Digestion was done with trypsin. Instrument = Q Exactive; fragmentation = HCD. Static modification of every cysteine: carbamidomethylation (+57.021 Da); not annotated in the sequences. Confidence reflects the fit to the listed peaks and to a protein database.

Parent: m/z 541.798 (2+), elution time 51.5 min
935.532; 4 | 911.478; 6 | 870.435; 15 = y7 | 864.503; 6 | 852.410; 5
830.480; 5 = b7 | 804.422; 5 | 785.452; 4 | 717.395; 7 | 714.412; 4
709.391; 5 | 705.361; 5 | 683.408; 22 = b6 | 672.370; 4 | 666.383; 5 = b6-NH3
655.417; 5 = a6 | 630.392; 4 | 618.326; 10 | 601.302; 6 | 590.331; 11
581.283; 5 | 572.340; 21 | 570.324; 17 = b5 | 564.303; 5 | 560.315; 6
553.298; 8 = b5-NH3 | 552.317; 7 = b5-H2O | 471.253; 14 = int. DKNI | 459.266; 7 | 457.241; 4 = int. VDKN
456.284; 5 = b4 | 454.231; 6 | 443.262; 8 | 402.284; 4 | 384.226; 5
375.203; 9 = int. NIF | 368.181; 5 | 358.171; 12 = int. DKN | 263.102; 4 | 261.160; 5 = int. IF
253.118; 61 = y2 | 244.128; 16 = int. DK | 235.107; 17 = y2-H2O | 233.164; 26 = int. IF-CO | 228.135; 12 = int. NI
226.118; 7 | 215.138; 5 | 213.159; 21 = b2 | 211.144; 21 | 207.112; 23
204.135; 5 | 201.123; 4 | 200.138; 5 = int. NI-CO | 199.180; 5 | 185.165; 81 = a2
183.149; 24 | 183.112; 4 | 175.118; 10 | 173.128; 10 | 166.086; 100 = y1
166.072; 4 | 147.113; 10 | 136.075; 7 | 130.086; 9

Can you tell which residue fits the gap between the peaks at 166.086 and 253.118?
A difference of 87.032 is observed; it matches serine (S), residue mass 87.032.

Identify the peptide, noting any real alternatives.
- LVDKNIFSF (prob. 0.99)

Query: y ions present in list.
y1, y2 and y7.

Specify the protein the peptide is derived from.
Cathepsin D (Ctsd, P18242), residues 221 to 229; number of other genes with the same peptide: 1.